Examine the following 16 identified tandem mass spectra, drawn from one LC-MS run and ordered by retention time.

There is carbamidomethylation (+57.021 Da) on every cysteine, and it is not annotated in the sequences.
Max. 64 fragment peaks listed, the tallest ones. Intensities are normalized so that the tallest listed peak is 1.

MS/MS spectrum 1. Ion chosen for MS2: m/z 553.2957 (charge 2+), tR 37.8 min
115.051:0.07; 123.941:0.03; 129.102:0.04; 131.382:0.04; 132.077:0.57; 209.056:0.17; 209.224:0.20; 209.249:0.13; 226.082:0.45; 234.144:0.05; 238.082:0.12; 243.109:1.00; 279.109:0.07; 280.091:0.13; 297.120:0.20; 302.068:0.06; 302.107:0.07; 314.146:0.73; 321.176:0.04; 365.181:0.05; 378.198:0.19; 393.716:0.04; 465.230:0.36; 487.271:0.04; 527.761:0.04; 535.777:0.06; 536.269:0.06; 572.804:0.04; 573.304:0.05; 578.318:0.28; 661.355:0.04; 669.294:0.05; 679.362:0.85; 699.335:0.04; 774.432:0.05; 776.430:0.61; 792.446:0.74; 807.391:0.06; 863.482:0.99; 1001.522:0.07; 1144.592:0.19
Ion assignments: y2+ +SK 234.14; y3+ +S 321.18; y4+ +G 378.20; y5+ +S 465.23; y6+ +L 578.32; y7+ +T 679.36; y8+ +I 792.45; y9+ +A 863.48; b2+ +NQ 243.11; b3+ +A 314.15; y1-H2O+ 129.10; y7-H2O+ 661.36; y8-H2O+ 774.43; y10-H2O++ 487.27; b2-NH3+ 226.08; b3-NH3+ 297.12
Peptide: NQAITLSGSSK
Est. probability: 99%
Precursor error: -0.6 ppm; Share of listed intensity explained: 67%; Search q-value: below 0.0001

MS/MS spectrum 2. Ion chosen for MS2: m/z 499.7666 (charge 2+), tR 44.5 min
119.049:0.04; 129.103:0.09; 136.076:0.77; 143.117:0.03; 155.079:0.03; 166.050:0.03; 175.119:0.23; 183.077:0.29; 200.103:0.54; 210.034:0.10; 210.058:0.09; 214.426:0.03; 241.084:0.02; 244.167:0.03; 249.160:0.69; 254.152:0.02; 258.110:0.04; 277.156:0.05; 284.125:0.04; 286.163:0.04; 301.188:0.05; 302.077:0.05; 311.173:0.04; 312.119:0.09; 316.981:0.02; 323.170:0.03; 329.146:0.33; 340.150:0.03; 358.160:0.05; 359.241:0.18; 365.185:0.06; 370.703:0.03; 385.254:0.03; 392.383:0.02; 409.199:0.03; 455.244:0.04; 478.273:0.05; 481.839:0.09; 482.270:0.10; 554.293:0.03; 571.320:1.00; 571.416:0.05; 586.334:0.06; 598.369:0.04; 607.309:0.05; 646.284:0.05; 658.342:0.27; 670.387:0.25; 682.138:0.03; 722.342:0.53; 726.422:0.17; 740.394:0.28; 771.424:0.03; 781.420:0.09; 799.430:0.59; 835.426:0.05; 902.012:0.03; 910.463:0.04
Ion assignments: y1+ +R 175.12; y3+ +AI 359.24; y5+ +PD 571.32; y5++ 286.16; y6+ +V 670.39; y7+ +E 799.43; b2+ +AQ 200.10; b3+ +E 329.15; y5-NH3+ 554.29; y5-H2O++ 277.16; y7-H2O+ 781.42; y8-NH3+ 910.46; y8-H2O++ 455.24; b2-NH3+ 183.08; b3-NH3+ 312.12; int(QE) 258.11; int(PDA) 284.13
Peptide: AQEVPDAIR
Est. probability: 99%
Precursor error: -0.6 ppm; Share of listed intensity explained: 47%; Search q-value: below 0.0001
Probable second peptide in the scan: YIDEIM[Oxidation]AK, charge 2, m/z 499.75; its peaks: y3+ 365.19; y4+ 478.27; y5+ 607.31; y6+ 722.34; y7+ 835.43

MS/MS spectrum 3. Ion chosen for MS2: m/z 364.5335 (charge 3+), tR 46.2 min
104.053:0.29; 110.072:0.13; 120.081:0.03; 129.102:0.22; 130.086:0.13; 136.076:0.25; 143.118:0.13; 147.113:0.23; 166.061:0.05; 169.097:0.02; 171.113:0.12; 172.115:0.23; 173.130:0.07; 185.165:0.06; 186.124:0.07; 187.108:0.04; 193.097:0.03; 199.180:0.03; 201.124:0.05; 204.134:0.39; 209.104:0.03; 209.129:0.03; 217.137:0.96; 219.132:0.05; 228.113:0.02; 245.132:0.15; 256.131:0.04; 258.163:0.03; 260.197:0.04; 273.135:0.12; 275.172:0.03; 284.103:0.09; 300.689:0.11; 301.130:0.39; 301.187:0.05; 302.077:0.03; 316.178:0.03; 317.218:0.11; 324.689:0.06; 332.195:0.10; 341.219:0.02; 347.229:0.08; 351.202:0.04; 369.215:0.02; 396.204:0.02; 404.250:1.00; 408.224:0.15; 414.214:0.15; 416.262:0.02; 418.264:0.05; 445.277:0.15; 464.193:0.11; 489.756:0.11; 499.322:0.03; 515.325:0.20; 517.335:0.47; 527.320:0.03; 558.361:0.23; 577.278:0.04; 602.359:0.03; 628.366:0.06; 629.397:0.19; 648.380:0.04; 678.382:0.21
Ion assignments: y1+ +K 147.11; y2+ +L 260.20; y3+ +S 347.23; y4+ +A 418.26; y5++ +P 258.16; y6+ +Y 678.38; y7++ +H 408.22; y8++ +Y 489.76; b3+ +IYH 414.21; b4+ +Y 577.28; y1-H2O+ 129.10; y1-NH3+ 130.09; y4-NH3++ 201.12; b3-H2O+ 396.20; int(PAS) 256.13; int(PASL) 369.22; int(YHY) 464.19; imm(H) 110.07; imm(Y) 136.08
Peptide: IYHYPASLK
Est. probability: 99%
Precursor error: -2.2 ppm; Share of listed intensity explained: 24%; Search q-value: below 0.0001

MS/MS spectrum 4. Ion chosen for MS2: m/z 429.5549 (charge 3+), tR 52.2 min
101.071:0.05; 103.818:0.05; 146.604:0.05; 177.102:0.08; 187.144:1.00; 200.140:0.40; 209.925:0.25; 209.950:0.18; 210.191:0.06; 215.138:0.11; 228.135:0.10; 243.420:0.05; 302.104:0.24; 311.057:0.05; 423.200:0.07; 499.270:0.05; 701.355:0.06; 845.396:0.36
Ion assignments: y5+ 499.27; y9+ 845.40; y9++ 423.20; b2+ +TL 215.14; a2+ 187.14; int(LN-CO) 200.14; int(LN) 228.14
Peptide: TLNIGSMAHSAGK
Est. probability: 90%
Precursor error: -1.6 ppm; Share of listed intensity explained: 65%; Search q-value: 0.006

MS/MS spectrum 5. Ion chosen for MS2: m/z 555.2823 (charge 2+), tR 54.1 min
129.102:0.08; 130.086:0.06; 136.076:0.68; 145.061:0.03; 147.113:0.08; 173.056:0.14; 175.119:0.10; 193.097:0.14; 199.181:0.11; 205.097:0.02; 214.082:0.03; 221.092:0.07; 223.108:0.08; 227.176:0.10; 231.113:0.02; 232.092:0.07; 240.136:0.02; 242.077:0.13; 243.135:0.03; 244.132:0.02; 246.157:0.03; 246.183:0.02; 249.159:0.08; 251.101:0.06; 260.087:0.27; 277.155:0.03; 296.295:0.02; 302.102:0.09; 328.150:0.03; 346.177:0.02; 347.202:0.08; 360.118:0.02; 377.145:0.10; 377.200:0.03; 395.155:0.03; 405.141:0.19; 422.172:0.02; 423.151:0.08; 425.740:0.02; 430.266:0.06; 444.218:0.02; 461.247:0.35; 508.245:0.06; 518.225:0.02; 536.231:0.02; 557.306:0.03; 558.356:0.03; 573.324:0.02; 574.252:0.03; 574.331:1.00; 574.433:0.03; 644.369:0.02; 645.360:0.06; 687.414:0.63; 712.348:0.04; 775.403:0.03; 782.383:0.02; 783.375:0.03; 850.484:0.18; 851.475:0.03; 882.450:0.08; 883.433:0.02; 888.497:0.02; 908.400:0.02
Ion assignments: y1+ +R 175.12; y2+ +A 246.16; y3+ +T 347.20; y4+ +N 461.25; y5+ +I 574.33; y6+ +I 687.41; y7+ +Y 850.48; y7++ 425.74; b2+ +DG 173.06; b3+ +S 260.09; b4+ +Y 423.15; b5+ +I 536.23; y4-NH3+ 444.22; y5-NH3+ 557.31; b3-H2O+ 242.08; b4-H2O+ 405.14; b5-H2O+ 518.23; a2+ 145.06; a3+ 232.09; a4+ 395.16; int(II-CO) 199.18; int(SY-CO) 223.11; int(II) 227.18; int(YI-CO) 249.16; int(SY) 251.10; int(YI) 277.16; imm(Y) 136.08
Peptide: DGSYIINTAR
Est. probability: 99%
Precursor error: -1.1 ppm; Share of listed intensity explained: 75%; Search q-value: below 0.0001

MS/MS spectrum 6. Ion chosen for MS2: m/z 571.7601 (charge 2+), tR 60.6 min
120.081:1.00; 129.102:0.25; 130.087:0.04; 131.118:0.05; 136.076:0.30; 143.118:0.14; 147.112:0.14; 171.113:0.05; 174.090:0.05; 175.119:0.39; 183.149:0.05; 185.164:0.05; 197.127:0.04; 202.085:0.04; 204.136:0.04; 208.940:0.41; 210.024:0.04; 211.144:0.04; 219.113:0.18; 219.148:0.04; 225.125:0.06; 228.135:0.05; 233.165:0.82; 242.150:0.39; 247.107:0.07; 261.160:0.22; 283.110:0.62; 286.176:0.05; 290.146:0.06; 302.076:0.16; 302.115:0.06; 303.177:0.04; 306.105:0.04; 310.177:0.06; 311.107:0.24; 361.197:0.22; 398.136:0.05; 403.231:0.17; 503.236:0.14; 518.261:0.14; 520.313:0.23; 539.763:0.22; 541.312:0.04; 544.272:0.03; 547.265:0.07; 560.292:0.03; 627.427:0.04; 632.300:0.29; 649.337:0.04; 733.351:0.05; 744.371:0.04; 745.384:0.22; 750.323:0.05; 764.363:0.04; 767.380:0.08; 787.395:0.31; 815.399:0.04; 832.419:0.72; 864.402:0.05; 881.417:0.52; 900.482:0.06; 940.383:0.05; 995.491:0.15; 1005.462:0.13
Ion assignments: y1+ +R 175.12; y2+ +D 290.15; y3+ +I 403.23; y4+ +D 518.26; y5+ +N 632.30; y6+ +L 745.38; y7+ +S 832.42; y8+ +Y 995.49; b2+ +M[Oxidation]Y 311.11; b3+ +S 398.14; y7-NH3+ 815.40; b2-CH4SO+ 247.11; a2+ 283.11; parent-CH4SO++ 539.76; imm(Y) 136.08
Peptide: M[Oxidation]YSLNDIDR
Est. probability: 99%
Precursor error: -1.5 ppm; Share of listed intensity explained: 35%; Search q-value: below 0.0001

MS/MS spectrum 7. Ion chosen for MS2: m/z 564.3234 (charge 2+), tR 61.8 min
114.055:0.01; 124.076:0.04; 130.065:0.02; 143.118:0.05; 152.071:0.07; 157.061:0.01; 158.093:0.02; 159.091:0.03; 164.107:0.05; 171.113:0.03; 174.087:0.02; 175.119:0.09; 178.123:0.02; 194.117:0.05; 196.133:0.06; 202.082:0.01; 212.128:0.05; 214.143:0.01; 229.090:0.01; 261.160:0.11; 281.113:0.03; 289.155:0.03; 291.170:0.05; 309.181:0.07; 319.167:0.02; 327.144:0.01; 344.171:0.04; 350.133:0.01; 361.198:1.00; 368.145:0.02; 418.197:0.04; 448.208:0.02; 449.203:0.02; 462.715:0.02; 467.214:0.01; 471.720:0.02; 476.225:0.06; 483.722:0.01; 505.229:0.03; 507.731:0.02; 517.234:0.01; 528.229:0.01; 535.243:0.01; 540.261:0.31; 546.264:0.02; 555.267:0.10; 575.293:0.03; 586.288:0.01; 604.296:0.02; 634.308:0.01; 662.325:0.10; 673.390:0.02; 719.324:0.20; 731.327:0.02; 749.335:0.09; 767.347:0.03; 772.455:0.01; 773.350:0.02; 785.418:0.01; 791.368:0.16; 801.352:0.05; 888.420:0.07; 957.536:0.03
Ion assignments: y6+ 673.39; y7+ +V 772.46; y9+ +AN 957.54; b2+ +AV 171.11; a2+ 143.12
Peptide: AVANVNDIIAK
Est. probability: 90%
Precursor error: -2.1 ppm; Share of listed intensity explained: 4%; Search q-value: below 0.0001

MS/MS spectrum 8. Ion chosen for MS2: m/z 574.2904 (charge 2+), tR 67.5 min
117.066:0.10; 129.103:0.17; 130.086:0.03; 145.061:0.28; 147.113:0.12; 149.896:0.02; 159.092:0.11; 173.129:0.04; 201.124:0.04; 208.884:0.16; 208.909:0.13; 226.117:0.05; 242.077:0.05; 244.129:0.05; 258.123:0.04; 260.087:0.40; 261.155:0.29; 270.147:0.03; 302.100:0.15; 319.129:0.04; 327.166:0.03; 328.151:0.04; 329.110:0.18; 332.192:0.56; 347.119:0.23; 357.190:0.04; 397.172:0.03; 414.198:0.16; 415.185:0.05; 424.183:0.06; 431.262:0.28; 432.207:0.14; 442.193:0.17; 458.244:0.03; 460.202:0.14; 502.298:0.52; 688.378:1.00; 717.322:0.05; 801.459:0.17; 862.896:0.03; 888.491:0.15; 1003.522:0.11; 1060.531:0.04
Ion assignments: y1+ +K 147.11; y2+ +N 261.16; y3+ +A 332.19; y4+ +V 431.26; y5+ +A 502.30; y6+ +W 688.38; y7+ +L 801.46; y8+ +S 888.49; y9+ +D 1003.52; y10+ +G 1060.53; b2+ +SG 145.06; b3+ +D 260.09; b4+ +S 347.12; b5+ +L 460.20; b7+ +WA 717.32; y1-H2O+ 129.10; y1-NH3+ 130.09; y2-NH3+ 244.13; b3-H2O+ 242.08; b4-H2O+ 329.11; b5-H2O+ 442.19; a2+ 117.07; a5+ 432.21; int(SL-CO) 173.13; int(SL) 201.12; int(WA) 258.12; int(WAV) 357.19; imm(W) 159.09
Peptide: SGDSLWAVANK
Est. probability: 99%
Precursor error: -0.6 ppm; Share of listed intensity explained: 85%; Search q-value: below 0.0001

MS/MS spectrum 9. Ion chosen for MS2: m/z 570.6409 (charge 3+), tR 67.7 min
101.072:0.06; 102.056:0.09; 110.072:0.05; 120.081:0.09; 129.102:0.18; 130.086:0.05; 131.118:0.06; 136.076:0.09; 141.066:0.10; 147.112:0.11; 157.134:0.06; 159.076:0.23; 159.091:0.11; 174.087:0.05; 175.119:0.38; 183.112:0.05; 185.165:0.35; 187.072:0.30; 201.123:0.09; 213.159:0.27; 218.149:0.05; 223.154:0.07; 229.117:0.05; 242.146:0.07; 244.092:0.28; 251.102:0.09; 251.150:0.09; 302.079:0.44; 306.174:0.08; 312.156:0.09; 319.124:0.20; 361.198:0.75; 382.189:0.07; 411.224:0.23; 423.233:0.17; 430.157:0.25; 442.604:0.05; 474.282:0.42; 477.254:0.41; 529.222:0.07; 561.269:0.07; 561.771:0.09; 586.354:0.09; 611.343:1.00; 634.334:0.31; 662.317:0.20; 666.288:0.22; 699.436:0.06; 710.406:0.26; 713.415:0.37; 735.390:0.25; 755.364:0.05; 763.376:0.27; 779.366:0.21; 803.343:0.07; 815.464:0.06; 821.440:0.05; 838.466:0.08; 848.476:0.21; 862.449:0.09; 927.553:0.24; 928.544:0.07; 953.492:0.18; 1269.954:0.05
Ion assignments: y1+ +K 147.11; y7+ 735.39; y8+ +L 848.48; y9++ +V 474.28; b2+ +HI 251.15; b4+ +AT 423.23; b6+ +PN 634.33; b7+ +E 763.38; b7++ 382.19; b8+ +V 862.45; y1-H2O+ 129.10; y1-NH3+ 130.09; a2+ 223.15; imm(E) 102.06; imm(H) 110.07
Peptide: HIATPNEVLTSGETIK
Est. probability: 90%
Precursor error: +0.8 ppm; Share of listed intensity explained: 22%; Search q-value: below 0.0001

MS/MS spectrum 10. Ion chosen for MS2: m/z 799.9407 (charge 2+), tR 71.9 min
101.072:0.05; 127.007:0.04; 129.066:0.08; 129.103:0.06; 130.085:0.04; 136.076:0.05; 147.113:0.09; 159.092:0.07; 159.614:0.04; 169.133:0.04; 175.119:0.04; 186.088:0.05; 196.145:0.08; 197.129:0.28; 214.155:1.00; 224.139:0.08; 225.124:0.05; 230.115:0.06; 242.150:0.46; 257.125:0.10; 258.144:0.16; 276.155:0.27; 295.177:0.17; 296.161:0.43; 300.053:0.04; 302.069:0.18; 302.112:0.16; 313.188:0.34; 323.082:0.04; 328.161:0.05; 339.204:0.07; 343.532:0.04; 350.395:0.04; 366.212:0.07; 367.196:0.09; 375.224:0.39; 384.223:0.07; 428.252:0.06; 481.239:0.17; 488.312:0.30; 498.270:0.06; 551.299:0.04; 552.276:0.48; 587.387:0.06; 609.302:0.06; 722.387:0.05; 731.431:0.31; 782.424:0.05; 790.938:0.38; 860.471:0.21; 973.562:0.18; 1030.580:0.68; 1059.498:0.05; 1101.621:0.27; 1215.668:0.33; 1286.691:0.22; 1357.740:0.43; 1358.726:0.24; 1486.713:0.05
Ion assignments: y1+ +K 147.11; y2+ +E 276.16; y3+ +V 375.22; y4+ +I 488.31; y5+ +V 587.39; y7+ +GS 731.43; y8+ +E 860.47; y9+ +L 973.56; y10+ +G 1030.58; y11+ +A 1101.62; y12+ +N 1215.67; y13+ +A 1286.69; y14+ +A 1357.74; b2+ +QI 242.15; b3+ +A 313.19; b4+ +A 384.22; b5+ +N 498.27; y1-H2O+ 129.10; y1-NH3+ 130.09; y2-H2O+ 258.14; b2-H2O+ 224.14; b2-NH3+ 225.12; b3-H2O+ 295.18; b3-NH3+ 296.16; b4-H2O+ 366.21; b4-NH3+ 367.20; b5-NH3+ 481.24; b6-H2O+ 551.30; b6-NH3+ 552.28; b7-NH3+ 609.30; b8-NH3+ 722.39; a1+ 101.07; a2+ 214.16; parent-H2O++ 790.94; int(AG) 129.07; int(AN) 186.09; int(AAN) 257.13; int(AANA) 328.16
Peptide: QIAANAGLEGSVIVEK
Est. probability: 99%
Precursor error: -0.4 ppm; Share of listed intensity explained: 83%; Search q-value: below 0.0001

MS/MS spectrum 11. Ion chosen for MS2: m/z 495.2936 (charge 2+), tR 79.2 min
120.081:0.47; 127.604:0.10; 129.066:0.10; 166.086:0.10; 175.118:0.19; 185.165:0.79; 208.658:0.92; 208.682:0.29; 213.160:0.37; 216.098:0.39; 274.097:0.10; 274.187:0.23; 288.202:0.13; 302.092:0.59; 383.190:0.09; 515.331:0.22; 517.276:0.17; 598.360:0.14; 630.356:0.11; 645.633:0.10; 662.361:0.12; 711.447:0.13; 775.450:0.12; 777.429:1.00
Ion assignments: y1+ +R 175.12; y2+ +V 274.19; y4+ +QD 517.28; y5+ +L 630.36; y6+ +F 777.43; b2+ +VI 213.16; a2+ 185.17; imm(F) 120.08
Peptide: VIFLQDVR
Est. probability: 99%
Precursor error: +2.1 ppm; Share of listed intensity explained: 48%; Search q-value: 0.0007

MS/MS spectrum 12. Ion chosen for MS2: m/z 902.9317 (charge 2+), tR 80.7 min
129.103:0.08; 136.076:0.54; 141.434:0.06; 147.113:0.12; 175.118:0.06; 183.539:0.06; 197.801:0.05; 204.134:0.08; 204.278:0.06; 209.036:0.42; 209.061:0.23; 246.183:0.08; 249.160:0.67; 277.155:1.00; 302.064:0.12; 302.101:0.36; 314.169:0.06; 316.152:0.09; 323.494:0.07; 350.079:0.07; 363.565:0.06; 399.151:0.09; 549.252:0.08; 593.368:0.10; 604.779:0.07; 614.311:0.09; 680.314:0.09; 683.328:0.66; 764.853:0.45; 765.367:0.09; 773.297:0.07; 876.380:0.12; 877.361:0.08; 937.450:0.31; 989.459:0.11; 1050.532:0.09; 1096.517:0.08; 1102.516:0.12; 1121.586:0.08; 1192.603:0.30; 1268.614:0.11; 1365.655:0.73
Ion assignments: y1+ +K 147.11; y2+ +V 246.18; y5+ +FTV 593.37; y12+ 1268.61; y13+ +P 1365.66; y13++ 683.33; y14++ +Y 764.85; b2+ +IY 277.16; y1-H2O+ 129.10; a2+ 249.16; int(GDE) 302.10; int(PGDE) 399.15; imm(Y) 136.08
Peptide: IYYPGDETSADFTVVK
Est. probability: 90%
Precursor error: -4.3 ppm; Share of listed intensity explained: 60%; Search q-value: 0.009
Probable second peptide in the scan: SDIAQVAAISSTSEEIGK, charge 2, m/z 903.46; its peaks: y2+ 204.13; b3+ 316.15; b6+ 614.31; y9+ 937.45; y10+ 1050.53; y12+ 1192.60

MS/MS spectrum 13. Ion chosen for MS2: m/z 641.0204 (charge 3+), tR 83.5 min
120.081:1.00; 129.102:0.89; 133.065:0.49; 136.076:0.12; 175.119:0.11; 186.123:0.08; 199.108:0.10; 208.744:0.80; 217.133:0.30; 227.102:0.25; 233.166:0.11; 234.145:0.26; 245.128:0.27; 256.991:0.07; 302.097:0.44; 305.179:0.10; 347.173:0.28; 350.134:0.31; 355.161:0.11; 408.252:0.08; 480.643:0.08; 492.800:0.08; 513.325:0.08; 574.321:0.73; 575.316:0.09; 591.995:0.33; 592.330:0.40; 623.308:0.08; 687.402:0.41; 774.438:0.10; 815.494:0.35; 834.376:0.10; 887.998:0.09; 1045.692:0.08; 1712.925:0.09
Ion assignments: y2+ +SK 234.15; y3+ +A 305.18; y6+ +PTA 574.32; y7+ +L 687.40; y8+ +K 815.49; y8++ 408.25; y15++ 774.44; y17+++ +PE 592.00; b2+ +FP 245.13; y1-H2O+ 129.10; a2+ 217.13; int(PT) 199.11; int(PE) 227.10; int(PEQ) 355.16; imm(F) 120.08; imm(Y) 136.08; y17+++ M+1 592.33
Peptide: FPEQYAVASIKLPTAASK
Est. probability: 90%
Precursor error: +1.9 ppm; Share of listed intensity explained: 63%; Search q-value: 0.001

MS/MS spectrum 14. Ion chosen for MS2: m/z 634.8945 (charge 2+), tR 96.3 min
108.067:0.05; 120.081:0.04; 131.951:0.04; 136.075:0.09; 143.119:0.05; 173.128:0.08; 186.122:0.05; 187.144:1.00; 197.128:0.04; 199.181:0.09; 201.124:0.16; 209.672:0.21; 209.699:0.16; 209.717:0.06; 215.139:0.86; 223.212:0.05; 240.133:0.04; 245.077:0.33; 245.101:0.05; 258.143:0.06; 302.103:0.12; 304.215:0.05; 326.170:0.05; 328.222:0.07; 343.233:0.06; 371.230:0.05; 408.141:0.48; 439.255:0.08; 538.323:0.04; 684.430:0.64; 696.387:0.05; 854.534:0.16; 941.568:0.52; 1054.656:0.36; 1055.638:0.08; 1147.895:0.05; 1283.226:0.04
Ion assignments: y6+ 684.43; y8+ +GI 854.53; y9+ +S 941.57; y10+ +I 1054.66; b2+ +TL 215.14; b3+ +I 328.22; b2-H2O+ 197.13; a2+ 187.14; int(IS-CO) 173.13; int(IS) 201.12; int(ISG-H2O) 240.13; int(ISG) 258.14; int(PVE) 326.17; int(LISG) 371.23; int(IPVE) 439.26; int(PVEIV) 538.32
Peptide: TLISGIPVEIVK
Est. probability: 90%
Precursor error: -0.5 ppm; Share of listed intensity explained: 66%; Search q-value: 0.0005

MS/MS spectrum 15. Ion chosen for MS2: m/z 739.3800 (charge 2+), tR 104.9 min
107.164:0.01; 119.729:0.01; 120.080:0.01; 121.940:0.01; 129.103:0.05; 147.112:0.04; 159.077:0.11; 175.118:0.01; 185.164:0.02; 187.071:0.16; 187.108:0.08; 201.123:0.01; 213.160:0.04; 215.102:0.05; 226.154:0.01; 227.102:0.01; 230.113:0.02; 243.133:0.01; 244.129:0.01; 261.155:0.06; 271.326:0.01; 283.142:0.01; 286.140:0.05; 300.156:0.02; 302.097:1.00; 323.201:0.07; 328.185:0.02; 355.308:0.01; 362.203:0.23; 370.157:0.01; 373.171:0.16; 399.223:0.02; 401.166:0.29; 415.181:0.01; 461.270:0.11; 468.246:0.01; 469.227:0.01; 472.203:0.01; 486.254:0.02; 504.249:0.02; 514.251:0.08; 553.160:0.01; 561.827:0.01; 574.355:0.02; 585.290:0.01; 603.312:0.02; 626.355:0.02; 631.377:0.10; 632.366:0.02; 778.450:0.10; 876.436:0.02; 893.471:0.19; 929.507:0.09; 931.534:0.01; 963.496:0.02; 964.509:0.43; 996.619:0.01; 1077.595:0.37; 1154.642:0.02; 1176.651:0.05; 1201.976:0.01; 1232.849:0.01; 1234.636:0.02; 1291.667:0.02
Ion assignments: y1+ +K 147.11; y2+ +N 261.16; y3+ +T 362.20; y4+ +V 461.27; y5+ +L 574.36; y6+ +G 631.38; y7+ +F 778.45; y8+ +D 893.47; y9+ +A 964.51; y10+ +L 1077.60; y11+ +V 1176.65; b2+ +DA 187.07; b3+ +D 302.10; b4+ +V 401.17; b5+ +L 514.25; b6+ +A 585.29; y1-H2O+ 129.10; y2-NH3+ 244.13; a2+ 159.08; a4+ 373.17; a5+ 486.25; int(VL-CO) 185.16; int(DV-CO) 187.11; int(VT) 201.12; int(VL) 213.16; int(DV) 215.10; int(ADV) 286.14; int(LAD) 300.16; int(DVL) 328.19; int(ADVL) 399.22; imm(F) 120.08
Peptide: DADVLADFGLVTNK
Est. probability: 99%
Precursor error: -0.4 ppm; Share of listed intensity explained: 86%; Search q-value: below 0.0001

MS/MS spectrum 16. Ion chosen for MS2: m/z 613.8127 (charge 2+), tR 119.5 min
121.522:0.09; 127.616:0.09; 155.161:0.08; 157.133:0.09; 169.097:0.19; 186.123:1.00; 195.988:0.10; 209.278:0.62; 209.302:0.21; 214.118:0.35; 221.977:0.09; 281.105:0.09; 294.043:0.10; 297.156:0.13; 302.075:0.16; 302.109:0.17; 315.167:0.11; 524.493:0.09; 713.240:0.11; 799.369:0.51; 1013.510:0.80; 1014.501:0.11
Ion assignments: y6+ 799.37; y8+ +TI 1013.51; b2+ +NV 214.12; b3+ +T 315.17; b3-H2O+ 297.16; a2+ 186.12
Peptide: NVTINESFFR
Est. probability: 90%
Precursor error: +1.4 ppm; Share of listed intensity explained: 55%; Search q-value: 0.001

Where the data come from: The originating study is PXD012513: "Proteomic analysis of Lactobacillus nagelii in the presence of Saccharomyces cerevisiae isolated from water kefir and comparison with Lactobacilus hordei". Label-free proteomics of water kefir lactic acid bacteria (Lactobacillus nagelii and Lactobacillus hordei) grown alone or in co-culture with Saccharomyces cerevisiae, to predict metabolic exchange between bacteria and yeast. Cultures were grown in water kefir medium for 10 h in triplicate; this dataset holds a single-culture L. hordei run. Proteins were digested with trypsin. The measurements used Q Exactive HF as the mass spectrometer and HCD for fragmentation.